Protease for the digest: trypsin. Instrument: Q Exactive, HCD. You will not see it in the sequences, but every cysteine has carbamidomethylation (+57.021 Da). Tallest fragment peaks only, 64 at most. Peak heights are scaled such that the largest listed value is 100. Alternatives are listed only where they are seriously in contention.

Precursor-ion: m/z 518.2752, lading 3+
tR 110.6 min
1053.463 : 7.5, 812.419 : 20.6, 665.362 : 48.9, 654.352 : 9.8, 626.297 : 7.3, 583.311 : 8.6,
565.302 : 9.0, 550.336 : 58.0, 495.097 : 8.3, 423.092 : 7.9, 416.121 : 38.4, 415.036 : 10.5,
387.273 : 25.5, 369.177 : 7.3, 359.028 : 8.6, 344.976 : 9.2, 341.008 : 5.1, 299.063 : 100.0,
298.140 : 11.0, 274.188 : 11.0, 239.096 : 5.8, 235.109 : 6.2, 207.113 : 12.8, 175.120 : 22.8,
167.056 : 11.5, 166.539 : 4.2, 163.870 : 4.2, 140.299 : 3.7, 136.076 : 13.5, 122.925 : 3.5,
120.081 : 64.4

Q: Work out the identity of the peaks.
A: y1 (175.12), y2 (274.19), y3 (387.27), y4 (550.34), y5 (665.36), b6 (583.31), b7 (654.35), b6-H2O (565.30), int. SF-CO (207.11), int. SF (235.11), int. PAE (298.14), int. PAEA (369.18), immonium F (120.08), immonium Y (136.08)

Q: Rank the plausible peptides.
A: TPAEALASFDYIVR
ID confidence: 0.99

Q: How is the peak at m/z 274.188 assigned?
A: You are looking at y2 at m/z 274.188, which corresponds to the last 2 residues (VR), charge 1+.

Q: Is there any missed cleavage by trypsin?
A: No site was missed.

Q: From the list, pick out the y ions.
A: y1, y2, y3, y4 and y5.